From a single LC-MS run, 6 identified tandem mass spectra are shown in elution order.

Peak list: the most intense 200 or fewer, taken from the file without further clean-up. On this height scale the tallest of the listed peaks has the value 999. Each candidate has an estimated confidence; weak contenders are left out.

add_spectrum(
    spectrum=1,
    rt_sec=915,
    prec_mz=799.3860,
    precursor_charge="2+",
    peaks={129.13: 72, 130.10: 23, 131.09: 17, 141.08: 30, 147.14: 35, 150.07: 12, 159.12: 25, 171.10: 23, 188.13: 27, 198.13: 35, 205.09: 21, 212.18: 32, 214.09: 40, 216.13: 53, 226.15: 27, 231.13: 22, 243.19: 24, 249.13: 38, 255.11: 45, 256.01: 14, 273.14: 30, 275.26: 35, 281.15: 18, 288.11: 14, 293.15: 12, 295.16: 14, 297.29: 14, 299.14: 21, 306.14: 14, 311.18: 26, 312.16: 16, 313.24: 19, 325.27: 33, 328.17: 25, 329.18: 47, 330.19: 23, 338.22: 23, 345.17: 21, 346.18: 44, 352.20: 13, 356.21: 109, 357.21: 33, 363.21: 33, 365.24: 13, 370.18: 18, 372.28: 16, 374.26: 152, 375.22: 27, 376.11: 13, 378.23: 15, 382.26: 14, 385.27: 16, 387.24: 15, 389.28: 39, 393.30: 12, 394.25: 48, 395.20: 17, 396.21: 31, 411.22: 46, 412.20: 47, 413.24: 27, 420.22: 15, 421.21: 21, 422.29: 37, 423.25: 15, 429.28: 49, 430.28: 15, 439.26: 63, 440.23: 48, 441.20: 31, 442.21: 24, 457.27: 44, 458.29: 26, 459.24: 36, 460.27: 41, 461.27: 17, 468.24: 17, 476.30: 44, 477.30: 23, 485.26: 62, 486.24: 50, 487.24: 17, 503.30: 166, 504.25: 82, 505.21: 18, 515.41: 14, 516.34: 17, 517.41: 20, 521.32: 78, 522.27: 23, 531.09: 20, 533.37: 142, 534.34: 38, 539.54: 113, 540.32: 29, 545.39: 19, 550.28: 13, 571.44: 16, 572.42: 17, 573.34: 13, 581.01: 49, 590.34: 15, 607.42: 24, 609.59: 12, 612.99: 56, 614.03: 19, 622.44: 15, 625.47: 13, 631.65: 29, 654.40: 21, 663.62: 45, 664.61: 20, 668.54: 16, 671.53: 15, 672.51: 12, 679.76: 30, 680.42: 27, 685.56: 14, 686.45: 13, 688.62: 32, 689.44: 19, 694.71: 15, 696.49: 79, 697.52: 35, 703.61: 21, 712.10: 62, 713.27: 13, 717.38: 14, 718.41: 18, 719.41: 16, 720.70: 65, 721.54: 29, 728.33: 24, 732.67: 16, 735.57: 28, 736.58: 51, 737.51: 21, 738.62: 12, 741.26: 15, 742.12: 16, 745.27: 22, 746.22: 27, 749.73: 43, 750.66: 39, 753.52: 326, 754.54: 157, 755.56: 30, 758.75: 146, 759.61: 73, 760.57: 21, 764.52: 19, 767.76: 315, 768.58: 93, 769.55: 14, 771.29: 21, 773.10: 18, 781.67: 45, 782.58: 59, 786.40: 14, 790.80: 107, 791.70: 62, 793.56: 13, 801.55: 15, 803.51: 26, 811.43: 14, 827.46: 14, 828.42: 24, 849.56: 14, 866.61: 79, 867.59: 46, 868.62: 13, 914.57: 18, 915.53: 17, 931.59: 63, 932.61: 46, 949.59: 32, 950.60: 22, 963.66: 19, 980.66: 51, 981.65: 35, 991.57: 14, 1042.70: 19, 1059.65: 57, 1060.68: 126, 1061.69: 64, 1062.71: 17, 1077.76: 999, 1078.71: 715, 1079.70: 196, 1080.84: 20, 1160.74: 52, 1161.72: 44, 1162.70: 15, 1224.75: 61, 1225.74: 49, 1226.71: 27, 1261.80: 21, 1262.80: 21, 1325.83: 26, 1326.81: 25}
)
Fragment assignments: 147.14 -> y1+ | 275.26 -> y2+ | 389.28 -> y3+ | 476.30 -> y4+ | 533.37 -> y5+ | 696.49 -> y6+ | 753.52 -> y7+ | 866.61 -> y8+ | 980.66 -> y9+ | 1077.76 -> y10+ | 539.54 -> y10++ | 1224.75 -> y11+ | 1325.83 -> y12+ | 159.12 -> b2+ | 273.14 -> b3+ | 374.26 -> b4+ | 521.32 -> b5+ | 735.57 -> y7-H2O+ | 1059.65 -> y10-H2O+ | 1060.68 -> y10-NH3+ | 141.08 -> b2-H2O+ | 356.21 -> b4-H2O+ | 503.30 -> b5-H2O+ | 828.42 -> b8-NH3+ | 790.80 -> precursor-H2O++ | 375.22 -> b4+ isotope | 522.27 -> b5+ isotope | 534.34 -> y5+ isotope | 697.52 -> y6+ isotope | 754.54 -> y7+ isotope | 867.59 -> y8+ isotope | 981.65 -> y9+ isotope | 1061.69 -> y10-NH3+ isotope | 1078.71 -> y10+ isotope | 1225.74 -> y11+ isotope | 1326.81 -> y12+ isotope
Ranking:
1. GTNTM(ox)PNIGYGSNKK, very high, 99%

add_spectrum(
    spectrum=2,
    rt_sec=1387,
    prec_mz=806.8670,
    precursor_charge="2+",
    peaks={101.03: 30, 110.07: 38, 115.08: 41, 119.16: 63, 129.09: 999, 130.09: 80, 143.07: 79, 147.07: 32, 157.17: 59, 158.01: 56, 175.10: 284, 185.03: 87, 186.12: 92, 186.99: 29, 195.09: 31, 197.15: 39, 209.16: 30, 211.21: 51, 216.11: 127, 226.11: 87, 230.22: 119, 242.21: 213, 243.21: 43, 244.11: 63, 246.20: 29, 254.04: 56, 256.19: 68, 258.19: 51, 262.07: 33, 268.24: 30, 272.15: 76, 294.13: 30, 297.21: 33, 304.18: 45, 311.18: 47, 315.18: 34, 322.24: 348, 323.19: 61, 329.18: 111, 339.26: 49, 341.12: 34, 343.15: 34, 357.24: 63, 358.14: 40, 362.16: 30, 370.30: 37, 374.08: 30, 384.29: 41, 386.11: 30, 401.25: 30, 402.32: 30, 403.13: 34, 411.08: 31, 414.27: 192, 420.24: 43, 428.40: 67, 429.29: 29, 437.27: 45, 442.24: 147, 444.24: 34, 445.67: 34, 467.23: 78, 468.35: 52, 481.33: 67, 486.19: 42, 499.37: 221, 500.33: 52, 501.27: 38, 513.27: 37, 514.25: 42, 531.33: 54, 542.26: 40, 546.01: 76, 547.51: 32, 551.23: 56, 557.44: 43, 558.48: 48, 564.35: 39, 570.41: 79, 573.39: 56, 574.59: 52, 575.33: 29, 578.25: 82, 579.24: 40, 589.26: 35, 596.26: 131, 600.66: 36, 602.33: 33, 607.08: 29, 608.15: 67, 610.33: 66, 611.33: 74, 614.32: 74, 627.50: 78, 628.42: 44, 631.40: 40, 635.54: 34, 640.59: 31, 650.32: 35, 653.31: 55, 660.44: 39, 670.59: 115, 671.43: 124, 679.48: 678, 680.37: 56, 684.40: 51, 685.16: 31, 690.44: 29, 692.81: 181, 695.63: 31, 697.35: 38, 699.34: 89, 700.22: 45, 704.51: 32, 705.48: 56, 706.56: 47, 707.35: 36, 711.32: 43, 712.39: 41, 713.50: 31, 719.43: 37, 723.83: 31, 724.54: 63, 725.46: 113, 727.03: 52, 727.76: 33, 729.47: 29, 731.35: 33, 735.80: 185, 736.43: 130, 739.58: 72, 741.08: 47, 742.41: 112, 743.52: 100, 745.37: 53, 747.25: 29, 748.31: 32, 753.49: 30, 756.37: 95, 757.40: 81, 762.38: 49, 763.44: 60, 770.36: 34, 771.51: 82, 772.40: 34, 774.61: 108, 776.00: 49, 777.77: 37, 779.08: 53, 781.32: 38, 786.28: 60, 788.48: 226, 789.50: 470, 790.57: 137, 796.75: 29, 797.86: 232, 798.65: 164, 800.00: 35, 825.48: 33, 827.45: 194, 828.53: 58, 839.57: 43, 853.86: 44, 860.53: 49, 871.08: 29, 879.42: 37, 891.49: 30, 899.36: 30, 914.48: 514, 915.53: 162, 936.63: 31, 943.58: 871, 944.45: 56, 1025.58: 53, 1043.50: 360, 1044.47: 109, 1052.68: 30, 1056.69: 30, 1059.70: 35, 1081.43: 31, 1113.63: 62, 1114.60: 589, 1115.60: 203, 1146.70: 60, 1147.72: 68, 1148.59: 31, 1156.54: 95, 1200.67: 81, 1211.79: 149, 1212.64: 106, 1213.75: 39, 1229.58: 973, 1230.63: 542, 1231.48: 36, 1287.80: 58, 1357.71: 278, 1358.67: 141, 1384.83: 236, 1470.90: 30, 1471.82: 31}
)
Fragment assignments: 175.10 -> y1+ | 304.18 -> y2+ | 467.23 -> y3+ | 596.26 -> y4+ | 756.37 -> y5+ | 827.45 -> y6+ | 914.48 -> y7+ | 1043.50 -> y8+ | 1114.60 -> y9+ | 1229.58 -> y10+ | 1357.71 -> y11+ | 679.48 -> y11++ | 771.51 -> y13++ | 256.19 -> b3+ | 384.29 -> b4+ | 499.37 -> b5+ | 570.41 -> b6+ | 699.34 -> b7+ | 1146.70 -> b11+ | 157.17 -> y1-H2O+ | 481.33 -> b5-H2O+ | 839.57 -> b9-H2O+ | 671.43 -> a7+ | 797.86 -> precursor-H2O++ | 500.33 -> b5+ isotope | 700.22 -> b7+ isotope | 828.53 -> y6+ isotope | 915.53 -> y7+ isotope | 1044.47 -> y8+ isotope | 1115.60 -> y9+ isotope | 1230.63 -> y10+ isotope | 1358.67 -> y11+ isotope
Ranking:
1. AALKDAESAC(cam)EYER, very high, 99%

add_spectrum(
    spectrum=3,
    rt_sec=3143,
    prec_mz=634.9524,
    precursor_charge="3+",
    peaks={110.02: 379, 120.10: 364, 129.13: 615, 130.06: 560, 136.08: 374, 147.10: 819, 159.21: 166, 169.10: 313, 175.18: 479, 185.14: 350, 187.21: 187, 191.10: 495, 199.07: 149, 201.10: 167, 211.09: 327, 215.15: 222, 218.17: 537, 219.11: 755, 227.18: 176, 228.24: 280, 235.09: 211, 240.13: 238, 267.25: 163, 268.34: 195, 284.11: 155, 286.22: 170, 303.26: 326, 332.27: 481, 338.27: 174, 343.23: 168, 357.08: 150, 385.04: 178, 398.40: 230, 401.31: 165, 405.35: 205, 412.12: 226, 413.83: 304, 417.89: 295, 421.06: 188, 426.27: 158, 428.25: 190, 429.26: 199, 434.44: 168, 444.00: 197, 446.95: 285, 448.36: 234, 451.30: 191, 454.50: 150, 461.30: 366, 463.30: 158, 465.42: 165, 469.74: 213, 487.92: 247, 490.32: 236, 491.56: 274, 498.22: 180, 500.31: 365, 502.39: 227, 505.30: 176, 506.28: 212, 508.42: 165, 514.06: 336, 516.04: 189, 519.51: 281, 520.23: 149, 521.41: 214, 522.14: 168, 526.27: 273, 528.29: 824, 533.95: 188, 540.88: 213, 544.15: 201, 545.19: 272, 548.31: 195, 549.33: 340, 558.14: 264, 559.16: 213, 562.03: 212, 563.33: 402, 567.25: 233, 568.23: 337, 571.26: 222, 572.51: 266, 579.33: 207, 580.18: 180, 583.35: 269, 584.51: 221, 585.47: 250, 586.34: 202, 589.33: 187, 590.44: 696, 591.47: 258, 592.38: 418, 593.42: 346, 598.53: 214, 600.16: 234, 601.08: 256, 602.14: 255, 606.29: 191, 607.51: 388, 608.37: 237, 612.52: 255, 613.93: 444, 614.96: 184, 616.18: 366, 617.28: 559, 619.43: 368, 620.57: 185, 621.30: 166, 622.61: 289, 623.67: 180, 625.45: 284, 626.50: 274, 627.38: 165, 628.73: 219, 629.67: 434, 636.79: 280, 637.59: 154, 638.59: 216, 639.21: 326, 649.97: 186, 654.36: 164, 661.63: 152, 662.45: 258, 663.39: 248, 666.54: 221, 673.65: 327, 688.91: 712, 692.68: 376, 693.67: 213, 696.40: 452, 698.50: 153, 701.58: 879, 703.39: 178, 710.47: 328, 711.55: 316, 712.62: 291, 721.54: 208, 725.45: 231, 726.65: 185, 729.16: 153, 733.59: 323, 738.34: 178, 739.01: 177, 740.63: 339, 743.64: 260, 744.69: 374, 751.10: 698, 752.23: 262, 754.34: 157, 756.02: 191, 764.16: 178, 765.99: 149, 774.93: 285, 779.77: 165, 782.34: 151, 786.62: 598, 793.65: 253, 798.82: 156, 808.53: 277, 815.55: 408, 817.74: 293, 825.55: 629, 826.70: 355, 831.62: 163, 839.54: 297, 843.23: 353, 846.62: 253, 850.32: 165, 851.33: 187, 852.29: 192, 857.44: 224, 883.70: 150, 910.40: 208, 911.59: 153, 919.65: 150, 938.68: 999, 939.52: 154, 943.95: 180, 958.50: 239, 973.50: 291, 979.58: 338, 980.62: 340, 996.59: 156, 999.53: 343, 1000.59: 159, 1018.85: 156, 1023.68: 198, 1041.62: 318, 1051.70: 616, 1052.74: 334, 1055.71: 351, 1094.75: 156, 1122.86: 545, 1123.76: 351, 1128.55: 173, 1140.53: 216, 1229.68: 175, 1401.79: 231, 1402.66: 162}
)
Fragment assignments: 175.18 -> y1+ | 303.26 -> y2+ | 563.33 -> y4+ | 710.47 -> y5+ | 839.54 -> y6+ | 999.53 -> y7+ | 1128.55 -> y8+ | 1229.68 -> y9+ | 701.58 -> y11++ | 751.10 -> y12++ | 786.62 -> y13++ | 843.23 -> y14++ | 219.11 -> b2+ | 332.27 -> b3+ | 502.39 -> b5+ | 191.10 -> a2+ | 120.10 -> imm(F) | 1000.59 -> y7+ isotope
Ranking:
1. M(ox)ALAVGDTEC(cam)EFMEKR, very high, 99%

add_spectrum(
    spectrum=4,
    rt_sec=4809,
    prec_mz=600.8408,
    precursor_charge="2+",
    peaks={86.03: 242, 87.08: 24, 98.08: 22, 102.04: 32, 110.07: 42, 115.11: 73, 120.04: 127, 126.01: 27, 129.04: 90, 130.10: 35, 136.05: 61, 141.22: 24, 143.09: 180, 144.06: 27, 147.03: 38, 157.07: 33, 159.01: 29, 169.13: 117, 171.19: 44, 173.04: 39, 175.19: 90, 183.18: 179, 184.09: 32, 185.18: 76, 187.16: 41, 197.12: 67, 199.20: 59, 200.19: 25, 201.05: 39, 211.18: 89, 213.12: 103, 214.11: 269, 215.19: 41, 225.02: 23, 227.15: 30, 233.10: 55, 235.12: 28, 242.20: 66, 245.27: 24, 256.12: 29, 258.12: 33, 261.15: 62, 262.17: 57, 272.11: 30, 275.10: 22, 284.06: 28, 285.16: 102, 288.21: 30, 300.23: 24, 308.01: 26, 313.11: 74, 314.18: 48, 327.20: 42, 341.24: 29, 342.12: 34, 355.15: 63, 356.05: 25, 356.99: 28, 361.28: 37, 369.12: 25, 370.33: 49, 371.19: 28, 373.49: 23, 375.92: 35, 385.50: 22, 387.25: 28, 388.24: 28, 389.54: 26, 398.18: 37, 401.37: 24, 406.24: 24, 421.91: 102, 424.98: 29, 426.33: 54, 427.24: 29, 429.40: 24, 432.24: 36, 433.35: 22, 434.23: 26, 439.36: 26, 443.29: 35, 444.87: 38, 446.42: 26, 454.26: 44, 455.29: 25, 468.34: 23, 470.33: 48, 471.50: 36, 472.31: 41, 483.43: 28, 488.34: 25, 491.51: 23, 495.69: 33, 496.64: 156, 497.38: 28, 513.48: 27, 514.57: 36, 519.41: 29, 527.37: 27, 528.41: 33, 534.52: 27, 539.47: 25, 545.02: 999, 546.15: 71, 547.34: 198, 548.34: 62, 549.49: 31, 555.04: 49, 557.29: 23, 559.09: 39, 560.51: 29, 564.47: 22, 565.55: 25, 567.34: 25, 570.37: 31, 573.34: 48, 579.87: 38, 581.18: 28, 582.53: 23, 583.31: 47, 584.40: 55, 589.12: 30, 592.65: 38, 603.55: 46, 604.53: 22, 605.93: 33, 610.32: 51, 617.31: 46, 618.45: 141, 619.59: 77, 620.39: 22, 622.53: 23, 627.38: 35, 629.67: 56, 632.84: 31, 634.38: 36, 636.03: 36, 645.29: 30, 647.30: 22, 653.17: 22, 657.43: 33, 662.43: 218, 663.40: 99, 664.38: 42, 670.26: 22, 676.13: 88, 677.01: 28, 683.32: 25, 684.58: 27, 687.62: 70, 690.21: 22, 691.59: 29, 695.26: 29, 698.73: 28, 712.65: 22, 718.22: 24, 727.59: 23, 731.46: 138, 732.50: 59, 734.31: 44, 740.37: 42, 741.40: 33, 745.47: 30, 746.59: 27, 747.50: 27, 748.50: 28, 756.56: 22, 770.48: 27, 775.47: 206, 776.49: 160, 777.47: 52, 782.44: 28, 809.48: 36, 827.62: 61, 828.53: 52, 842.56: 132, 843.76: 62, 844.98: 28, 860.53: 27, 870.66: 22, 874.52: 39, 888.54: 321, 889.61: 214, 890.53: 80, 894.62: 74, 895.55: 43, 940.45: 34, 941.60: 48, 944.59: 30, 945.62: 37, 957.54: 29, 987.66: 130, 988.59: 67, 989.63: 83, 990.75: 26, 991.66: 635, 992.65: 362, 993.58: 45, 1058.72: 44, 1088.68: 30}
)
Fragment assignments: 175.19 -> y1+ | 361.28 -> y3+ | 547.34 -> y4+ | 662.43 -> y5+ | 775.47 -> y6+ | 888.54 -> y7+ | 987.66 -> y8+ | 143.09 -> b2+ | 214.11 -> b3+ | 426.33 -> b5+ | 539.47 -> b6+ | 115.11 -> a2+ | 285.16 -> a4+ | 86.03 -> imm(L/I) | 548.34 -> y4+ isotope | 663.40 -> y5+ isotope | 889.61 -> y7+ isotope | 988.59 -> y8+ isotope
Ranking:
1. AAAVLLDWVSR, very high, 99%

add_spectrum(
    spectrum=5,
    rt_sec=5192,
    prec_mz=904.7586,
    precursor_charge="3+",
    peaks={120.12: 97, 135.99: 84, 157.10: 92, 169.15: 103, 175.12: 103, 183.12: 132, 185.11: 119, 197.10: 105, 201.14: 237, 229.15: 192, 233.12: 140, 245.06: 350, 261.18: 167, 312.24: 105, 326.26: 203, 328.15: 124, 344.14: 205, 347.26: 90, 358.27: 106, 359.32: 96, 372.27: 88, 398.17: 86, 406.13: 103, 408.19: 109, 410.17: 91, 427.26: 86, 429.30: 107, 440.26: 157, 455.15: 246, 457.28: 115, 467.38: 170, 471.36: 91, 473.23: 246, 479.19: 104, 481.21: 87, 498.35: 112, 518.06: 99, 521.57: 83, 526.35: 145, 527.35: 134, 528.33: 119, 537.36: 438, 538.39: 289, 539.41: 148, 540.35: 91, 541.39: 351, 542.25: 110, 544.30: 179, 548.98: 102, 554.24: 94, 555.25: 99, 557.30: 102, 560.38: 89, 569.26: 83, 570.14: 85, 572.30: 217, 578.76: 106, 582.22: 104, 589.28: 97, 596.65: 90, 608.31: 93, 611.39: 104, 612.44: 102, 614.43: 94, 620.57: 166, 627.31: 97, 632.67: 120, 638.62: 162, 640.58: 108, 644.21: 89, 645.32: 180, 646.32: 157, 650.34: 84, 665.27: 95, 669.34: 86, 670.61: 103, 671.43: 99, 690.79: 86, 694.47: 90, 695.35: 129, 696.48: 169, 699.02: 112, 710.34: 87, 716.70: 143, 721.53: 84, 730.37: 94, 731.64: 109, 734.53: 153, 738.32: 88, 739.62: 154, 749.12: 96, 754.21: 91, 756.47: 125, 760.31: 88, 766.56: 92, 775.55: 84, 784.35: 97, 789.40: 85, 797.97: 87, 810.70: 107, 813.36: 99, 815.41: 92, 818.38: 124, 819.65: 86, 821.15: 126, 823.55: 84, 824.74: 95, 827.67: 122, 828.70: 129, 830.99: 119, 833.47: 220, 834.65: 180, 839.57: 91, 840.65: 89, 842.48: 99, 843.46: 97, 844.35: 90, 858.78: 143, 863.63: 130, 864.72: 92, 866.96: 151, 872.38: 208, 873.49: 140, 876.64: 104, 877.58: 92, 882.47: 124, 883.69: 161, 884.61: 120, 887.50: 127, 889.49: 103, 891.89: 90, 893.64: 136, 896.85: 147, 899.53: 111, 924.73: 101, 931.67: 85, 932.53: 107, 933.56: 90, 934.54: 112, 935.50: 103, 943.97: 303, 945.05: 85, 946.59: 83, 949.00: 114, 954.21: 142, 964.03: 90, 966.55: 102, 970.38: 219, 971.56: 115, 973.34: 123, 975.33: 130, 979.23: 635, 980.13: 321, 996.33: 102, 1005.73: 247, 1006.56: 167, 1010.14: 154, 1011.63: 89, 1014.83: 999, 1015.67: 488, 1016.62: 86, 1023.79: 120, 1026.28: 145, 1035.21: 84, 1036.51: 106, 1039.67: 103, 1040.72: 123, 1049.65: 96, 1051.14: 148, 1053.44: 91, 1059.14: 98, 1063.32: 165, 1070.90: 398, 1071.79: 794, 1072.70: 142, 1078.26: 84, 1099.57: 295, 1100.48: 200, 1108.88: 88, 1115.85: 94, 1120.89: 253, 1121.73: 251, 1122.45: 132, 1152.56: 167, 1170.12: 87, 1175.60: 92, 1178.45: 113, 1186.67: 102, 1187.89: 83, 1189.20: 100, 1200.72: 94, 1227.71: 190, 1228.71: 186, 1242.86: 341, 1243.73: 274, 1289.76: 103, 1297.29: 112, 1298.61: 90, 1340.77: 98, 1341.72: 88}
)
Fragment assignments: 175.12 -> y1+ | 347.26 -> y3+ | 608.31 -> y5+ | 695.35 -> y6+ | 970.38 -> y8+ | 1099.57 -> y9+ | 979.23 -> y17++ | 1014.83 -> y18++ | 1070.90 -> y19++ | 1242.86 -> y22++ | 229.15 -> b2+ | 344.14 -> b3+ | 473.23 -> b4+ | 572.30 -> b5+ | 756.47 -> b7+ | 554.24 -> b5-H2O+ | 201.14 -> a2+ | 120.12 -> imm(F) | 971.56 -> y8+ isotope | 1100.48 -> y9+ isotope
Ranking:
1. EVDEVIAATESEVLKEQFSC(cam)TGDR, very high, 98%

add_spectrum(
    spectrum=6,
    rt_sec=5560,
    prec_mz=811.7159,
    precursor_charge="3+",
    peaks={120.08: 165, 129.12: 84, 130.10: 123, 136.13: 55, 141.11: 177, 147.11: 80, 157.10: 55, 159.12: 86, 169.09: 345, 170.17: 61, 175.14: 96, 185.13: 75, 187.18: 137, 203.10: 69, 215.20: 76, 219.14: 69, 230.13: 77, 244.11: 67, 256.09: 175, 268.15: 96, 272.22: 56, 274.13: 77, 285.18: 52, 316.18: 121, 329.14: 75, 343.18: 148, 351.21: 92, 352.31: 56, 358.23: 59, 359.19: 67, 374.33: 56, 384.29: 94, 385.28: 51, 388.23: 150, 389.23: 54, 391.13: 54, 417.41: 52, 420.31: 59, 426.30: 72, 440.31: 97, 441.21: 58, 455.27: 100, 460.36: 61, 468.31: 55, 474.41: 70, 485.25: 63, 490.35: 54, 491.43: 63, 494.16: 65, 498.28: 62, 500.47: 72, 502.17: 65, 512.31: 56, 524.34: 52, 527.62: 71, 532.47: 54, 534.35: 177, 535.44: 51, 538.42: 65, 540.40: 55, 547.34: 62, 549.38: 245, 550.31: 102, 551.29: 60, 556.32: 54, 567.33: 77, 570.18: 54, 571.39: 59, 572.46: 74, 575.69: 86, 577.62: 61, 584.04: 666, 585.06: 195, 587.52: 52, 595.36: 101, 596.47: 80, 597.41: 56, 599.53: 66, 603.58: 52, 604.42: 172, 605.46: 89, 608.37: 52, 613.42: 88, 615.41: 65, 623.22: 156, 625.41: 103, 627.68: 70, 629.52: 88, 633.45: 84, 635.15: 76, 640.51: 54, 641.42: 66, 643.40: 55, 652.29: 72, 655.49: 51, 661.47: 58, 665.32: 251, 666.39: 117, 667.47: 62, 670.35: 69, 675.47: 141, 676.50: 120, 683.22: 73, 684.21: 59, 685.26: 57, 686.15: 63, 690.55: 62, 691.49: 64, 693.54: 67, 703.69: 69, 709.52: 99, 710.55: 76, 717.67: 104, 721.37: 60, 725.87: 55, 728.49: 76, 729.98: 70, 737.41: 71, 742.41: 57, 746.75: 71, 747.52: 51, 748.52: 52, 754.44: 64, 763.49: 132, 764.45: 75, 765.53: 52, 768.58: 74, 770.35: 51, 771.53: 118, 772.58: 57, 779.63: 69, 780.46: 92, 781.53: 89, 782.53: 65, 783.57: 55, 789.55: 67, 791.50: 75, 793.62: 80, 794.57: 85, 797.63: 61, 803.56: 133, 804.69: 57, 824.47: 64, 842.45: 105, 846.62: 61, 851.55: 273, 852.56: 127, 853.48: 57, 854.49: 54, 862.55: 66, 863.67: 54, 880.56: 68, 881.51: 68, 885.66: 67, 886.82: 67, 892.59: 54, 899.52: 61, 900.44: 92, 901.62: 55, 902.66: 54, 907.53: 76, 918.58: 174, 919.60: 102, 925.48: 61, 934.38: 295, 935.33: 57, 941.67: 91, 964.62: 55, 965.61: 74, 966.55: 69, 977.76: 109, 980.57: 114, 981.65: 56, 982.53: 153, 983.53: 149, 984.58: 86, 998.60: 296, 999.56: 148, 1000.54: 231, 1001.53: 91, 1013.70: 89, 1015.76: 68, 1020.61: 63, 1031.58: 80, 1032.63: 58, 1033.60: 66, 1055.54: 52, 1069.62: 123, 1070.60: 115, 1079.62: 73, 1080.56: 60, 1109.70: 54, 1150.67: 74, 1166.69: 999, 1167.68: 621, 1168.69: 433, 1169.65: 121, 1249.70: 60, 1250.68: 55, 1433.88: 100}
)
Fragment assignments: 147.11 -> y1+ | 420.31 -> y3+ | 534.35 -> y4+ | 665.32 -> y5+ | 851.55 -> y6+ | 998.60 -> y7+ | 1069.62 -> y8+ | 1166.69 -> y9+ | 584.04 -> y9++ | 633.45 -> y10++ | 1433.88 -> y12+ | 717.67 -> y12++ | 203.10 -> b2+ | 274.13 -> b3+ | 388.23 -> b4+ | 485.25 -> b5+ | 643.40 -> b7+ | 771.53 -> b8+ | 842.45 -> b9+ | 899.52 -> b10+ | 1000.54 -> b11+ | 549.38 -> b12++ | 980.57 -> y7-H2O+ | 185.13 -> b2-H2O+ | 824.47 -> b9-H2O+ | 982.53 -> b11-H2O+ | 941.67 -> b19-H2O++ | 175.14 -> a2+ | 625.41 -> b7-H2O+ or b14-H2O++ | 120.08 -> imm(F) | 159.12 -> imm(W) | 389.23 -> b4+ isotope | 666.39 -> y5+ isotope | 772.58 -> b8+ isotope | 852.56 -> y6+ isotope | 981.65 -> y7-H2O+ isotope | 999.56 -> y7+ isotope | 1001.53 -> b11+ isotope | 1167.68 -> y9+ isotope
Ranking:
1. DSANPSAQAGTPAVPAFWMNC(cam)LK, very high, 99%

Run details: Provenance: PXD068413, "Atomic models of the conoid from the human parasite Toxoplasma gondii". Taxon: Toxoplasma gondii. Digestion protease: trypsin. Measured on Orbitrap Eclipse. Fragment tolerance: 0.5 m/z.